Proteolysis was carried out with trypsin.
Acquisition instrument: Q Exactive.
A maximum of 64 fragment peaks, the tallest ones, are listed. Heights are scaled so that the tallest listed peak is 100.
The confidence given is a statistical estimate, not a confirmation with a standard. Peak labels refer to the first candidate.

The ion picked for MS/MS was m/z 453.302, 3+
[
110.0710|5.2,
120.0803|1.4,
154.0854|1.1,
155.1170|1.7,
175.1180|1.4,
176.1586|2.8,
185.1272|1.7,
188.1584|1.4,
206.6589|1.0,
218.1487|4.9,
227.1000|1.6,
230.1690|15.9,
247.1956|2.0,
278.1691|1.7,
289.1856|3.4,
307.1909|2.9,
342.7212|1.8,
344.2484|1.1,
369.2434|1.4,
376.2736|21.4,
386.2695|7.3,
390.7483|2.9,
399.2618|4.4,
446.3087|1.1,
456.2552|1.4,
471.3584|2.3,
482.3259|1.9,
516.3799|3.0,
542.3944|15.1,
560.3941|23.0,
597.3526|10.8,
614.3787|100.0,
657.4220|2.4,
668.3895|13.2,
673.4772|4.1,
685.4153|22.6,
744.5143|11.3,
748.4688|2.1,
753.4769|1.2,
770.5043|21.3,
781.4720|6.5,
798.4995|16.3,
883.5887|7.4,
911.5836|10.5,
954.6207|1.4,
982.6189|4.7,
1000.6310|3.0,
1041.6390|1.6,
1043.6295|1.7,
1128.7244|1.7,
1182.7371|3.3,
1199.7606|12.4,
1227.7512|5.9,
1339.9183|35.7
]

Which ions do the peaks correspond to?
376.2736 (y1 +K[TMT6plex]), 560.3941 (y3 +LA), 673.4772 (y4 +I), 744.5143 (y5 +A), 386.2695 (b1 +[TMT6plex]-R), 614.3787 (b3 +LD), 685.4153 (b4 +A), 798.4995 (b5 +I), 911.5836 (b6 +L), 982.6189 (b7 +A), 954.6207 (y7-H2O), 482.3259 (b2-NH3), 597.3526 (b3-NH3), 668.3895 (b4-NH3), 781.4720 (b5-NH3), 390.7483 (b5-H2O 2+), 471.3584 (a2), 657.4220 (a4), 770.5043 (a5), 883.5887 (a6), 185.1272 (AI internal), 230.1690 (cleaved tag)

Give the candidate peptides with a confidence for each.
[TMT6plex]-RLDAILAK[TMT6plex]
ID confidence: very high, 99%
Alternative assignments: none

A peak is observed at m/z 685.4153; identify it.
m/z 685.4153: b4, the first 4 residues (RLDA), charge 1+.

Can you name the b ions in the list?
b1, b3, b4, b5, b6 and b7.

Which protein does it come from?
creatine kinase (cytoplasmic creatine kinase, A7RQU9), residues 304 to 311.

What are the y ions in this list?
y1, y3, y4 and y5.